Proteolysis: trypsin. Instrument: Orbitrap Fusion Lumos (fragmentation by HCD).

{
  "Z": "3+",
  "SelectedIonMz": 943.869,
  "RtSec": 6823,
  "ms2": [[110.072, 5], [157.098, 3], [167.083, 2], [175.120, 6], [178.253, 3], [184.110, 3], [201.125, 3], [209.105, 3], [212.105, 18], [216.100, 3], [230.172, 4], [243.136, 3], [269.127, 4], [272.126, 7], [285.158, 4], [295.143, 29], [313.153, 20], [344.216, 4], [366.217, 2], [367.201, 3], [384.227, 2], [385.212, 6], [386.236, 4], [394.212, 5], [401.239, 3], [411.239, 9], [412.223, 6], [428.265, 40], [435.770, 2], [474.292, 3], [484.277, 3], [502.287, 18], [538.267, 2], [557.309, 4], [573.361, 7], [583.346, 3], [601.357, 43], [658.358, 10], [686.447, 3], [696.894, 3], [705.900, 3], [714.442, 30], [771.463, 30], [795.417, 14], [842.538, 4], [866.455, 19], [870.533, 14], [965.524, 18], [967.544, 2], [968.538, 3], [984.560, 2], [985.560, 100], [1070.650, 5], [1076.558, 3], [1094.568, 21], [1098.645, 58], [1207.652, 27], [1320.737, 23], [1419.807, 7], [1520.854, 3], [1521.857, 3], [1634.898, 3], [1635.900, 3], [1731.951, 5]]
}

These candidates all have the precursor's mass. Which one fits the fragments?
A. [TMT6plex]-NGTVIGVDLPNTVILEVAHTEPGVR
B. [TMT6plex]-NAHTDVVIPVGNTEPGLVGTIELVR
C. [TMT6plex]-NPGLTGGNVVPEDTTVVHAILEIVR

Answer: A
Matched b and y ions per candidate: 23 for A, 2 for B and 2 for C.

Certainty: 99%
Assigned peaks: y1 175.120; y4 428.265; y5 557.309; y6 658.358; y7 795.417; y8 866.455; y9 965.524; y10 1094.568; y11 1207.652; y12 1320.737; y13 1419.807; y14 1520.854; y15 1634.898; y16 1731.951; b1 344.216; b2 401.239; b3 502.287; b4 601.357; b5 714.442; b6 771.463; b7 870.533; b8 985.560; b9 1098.645; y4-NH3 411.239; y10-H2O 1076.558; b3-H2O 484.277; b4-H2O 583.346; b8-H2O 967.544; b8-NH3 968.538; a3 474.292; a4 573.361; a5 686.447; a7 842.538; a9 1070.650; int(GV) 157.098; int(PN-CO) 184.110; int(TV) 201.125; int(AH) 209.105; int(PN) 212.105; int(NT) 216.100; int(LE) 243.136; int(GVD) 272.126; int(PNT-H2O) 295.143; int(PNT) 313.153; int(IGVD) 385.212; int(PNTV) 412.223; immonium H 110.072; tag ion 230.172; y14 isotope 1521.857; y15 isotope 1635.900